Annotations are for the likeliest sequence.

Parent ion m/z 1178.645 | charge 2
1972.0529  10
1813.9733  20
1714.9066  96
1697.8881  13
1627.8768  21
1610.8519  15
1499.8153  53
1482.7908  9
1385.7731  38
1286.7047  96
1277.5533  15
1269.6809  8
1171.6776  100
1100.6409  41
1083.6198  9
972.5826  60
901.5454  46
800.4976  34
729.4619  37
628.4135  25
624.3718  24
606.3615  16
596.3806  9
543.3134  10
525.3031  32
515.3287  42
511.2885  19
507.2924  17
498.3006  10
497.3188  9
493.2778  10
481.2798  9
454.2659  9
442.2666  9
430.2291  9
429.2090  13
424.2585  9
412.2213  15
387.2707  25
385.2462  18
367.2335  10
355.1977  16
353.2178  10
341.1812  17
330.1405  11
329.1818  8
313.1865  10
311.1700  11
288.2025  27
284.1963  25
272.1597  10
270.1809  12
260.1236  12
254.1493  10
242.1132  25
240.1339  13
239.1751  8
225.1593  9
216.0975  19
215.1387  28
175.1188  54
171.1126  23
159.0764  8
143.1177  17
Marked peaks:
m/z 1171.6776: y11
m/z 1286.7047: y12
m/z 1714.9066: y16
m/z 972.5826: y9
m/z 175.1188: y1
m/z 1499.8153: y14
m/z 901.5454: y8
m/z 515.3287: y4
m/z 1100.6409: y10
m/z 1385.7731: y13
m/z 729.4619: y6
m/z 800.4976: y7
m/z 525.3031: b6-H2O
m/z 215.1387: int(LT)
m/z 288.2025: y2
m/z 628.4135: y5
m/z 284.1963: b3
m/z 242.1132: int(TGT-H2O)
m/z 387.2707: y3
m/z 624.3718: b7-H2O
m/z 171.1126: b2
m/z 1627.8768: y15
m/z 1813.9733: y17
m/z 216.0975: int(SQ)
m/z 385.2462: b4
m/z 143.1177: a2
m/z 1610.8519: y15-NH3
m/z 429.2090: int(VSQN)
m/z 1697.8881: y16-NH3
m/z 260.1236: int(TGT)
m/z 330.1405: int(SQN)
m/z 367.2335: b4-H2O
m/z 543.3134: b6
m/z 1972.0529: y19
m/z 498.3006: y4-NH3
m/z 272.1597: int(LTG)
m/z 254.1493: int(LTG-H2O)
m/z 1482.7908: y14-NH3
m/z 424.2585: b5-H2O
m/z 497.3188: y4-H2O
m/z 1083.6198: y10-NH3
m/z 442.2666: b5
m/z 1269.6809: y12-NH3
m/z 159.0764: int(TG)
Leading candidate: GLLTGTVSQNVDAQATATLQVLR
Confidence: confident
PTMs: none; Elemental formula: C100H174N30O35; Cleavages seen: 21 of 22; Protein's organism: Treponema denticola; Neutral mass: 2355.275 Da; Order not shown by the fragments: G1-L2

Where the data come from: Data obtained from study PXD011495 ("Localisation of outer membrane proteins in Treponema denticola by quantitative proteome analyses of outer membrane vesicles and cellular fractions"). This one is from Treponema denticola ATCC 35405. Sample conditions: strain: ATCC 35405. For digestion, trypsin was used. The instrument in this experiment was Q Exactive.